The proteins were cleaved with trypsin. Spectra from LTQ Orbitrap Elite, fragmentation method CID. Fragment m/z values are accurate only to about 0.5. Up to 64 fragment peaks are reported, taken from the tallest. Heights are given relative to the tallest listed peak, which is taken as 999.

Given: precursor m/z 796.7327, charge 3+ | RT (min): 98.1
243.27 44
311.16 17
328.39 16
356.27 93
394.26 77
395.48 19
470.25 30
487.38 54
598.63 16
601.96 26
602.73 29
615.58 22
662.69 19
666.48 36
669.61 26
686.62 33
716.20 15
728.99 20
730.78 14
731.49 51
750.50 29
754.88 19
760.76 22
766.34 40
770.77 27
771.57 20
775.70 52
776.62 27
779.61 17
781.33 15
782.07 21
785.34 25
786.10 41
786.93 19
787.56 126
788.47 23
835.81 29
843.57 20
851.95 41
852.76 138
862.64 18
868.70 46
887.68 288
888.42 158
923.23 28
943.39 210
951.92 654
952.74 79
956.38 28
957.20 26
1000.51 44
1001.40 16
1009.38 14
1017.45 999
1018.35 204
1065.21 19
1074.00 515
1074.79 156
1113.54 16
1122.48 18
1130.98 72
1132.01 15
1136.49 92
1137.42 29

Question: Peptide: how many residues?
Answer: Peptide length = 20 residues.

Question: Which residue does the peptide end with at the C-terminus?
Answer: R, arginine.

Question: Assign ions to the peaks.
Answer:
1017.45 y17^2+
951.92 y16^2+
1074.00 y18^2+
887.68 y15^2+
787.56 y13^2+
356.27 b3
1130.98 y19^2+
487.38 b4
775.70 y6
243.27 b2
666.48 y11^2+
686.62 b6
470.25 b4-NH3
776.62 y6 isotope
601.96 y10^2+
615.58 b5

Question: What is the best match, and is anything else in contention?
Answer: [+57.0215]-ANLMQAEIEELRASLEQTER
Confidence: strong, 85%

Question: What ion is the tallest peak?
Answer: What appears at m/z 1017.45 is y17^2+, namely the last 17 residues (MQAEIEELRASLEQTER), charge 2+.

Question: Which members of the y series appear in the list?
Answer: y6, y10, y11, y13, y15, y16, y17, y18 and y19.

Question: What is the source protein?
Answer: Myosin-4 (Myh4, Q5SX39), residues 1682 to 1701.

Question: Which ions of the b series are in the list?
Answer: b2, b3, b4, b5 and b6.